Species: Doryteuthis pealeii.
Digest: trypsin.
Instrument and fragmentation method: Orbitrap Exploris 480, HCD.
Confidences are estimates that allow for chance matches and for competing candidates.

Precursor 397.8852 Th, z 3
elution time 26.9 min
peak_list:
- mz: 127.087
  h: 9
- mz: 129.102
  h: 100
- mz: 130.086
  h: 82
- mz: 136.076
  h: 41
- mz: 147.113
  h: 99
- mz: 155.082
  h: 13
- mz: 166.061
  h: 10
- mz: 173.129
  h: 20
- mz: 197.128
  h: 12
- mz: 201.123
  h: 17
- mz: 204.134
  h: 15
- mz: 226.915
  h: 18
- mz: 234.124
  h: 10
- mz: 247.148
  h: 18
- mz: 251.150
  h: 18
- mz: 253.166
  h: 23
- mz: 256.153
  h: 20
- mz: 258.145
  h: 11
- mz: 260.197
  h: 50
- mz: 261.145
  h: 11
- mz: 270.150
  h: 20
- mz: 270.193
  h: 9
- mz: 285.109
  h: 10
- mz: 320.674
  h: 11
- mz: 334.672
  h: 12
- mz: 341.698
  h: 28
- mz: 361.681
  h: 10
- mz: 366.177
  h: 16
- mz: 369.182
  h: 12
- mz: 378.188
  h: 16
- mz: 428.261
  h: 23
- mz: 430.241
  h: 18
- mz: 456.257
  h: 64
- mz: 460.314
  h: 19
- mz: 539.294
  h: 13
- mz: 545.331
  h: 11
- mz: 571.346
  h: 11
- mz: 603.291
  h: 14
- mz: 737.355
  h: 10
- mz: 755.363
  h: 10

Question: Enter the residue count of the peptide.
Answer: The peptide is 10 residues long.

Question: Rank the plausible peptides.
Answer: LRGEM(ox)ESILK
Confidence: confident, 99%

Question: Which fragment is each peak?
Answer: y1 147.11; y2 260.20; y4 460.31; b2 270.19; b4 456.26; b5 603.29; y1-H2O 129.10; y1-NH3 130.09; y5-H2O 571.35; b2-NH3 253.17; b2-NH3^2 127.09; b5-CH4SO 539.29; b7-CH4SO 755.36; a4 428.26; internal-SI-CO 173.13; internal-SI 201.12

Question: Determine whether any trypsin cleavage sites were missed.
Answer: Number missed: 1, directly after R2.